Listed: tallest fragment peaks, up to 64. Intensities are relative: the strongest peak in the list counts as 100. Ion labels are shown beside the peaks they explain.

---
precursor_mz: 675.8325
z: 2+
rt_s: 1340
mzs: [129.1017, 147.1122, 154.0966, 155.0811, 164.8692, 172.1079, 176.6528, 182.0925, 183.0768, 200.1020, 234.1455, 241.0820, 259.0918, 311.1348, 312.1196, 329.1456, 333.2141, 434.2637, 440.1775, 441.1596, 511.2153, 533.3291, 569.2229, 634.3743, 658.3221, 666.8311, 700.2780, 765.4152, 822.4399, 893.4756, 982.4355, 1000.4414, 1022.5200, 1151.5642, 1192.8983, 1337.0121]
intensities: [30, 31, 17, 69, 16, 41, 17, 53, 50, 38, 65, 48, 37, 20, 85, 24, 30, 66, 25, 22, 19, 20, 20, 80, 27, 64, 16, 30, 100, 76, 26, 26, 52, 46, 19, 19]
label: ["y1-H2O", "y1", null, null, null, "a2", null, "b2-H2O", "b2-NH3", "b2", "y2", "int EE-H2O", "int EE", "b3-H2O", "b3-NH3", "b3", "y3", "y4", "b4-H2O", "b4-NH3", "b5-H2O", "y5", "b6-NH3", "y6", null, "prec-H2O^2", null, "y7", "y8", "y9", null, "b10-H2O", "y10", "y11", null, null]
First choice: QAEEAGMTVTVSK
P(correct): 99%
Modifications: none | Precursor error: +0.6 ppm | Bond coverage: 11 of 12 | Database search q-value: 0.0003 | Precursor neutral mass: 1349.650 Da | Order taken from the database: Q1-A2

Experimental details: Digested with trypsin. The instrument was Q Exactive HF, and the fragmentation method was HCD.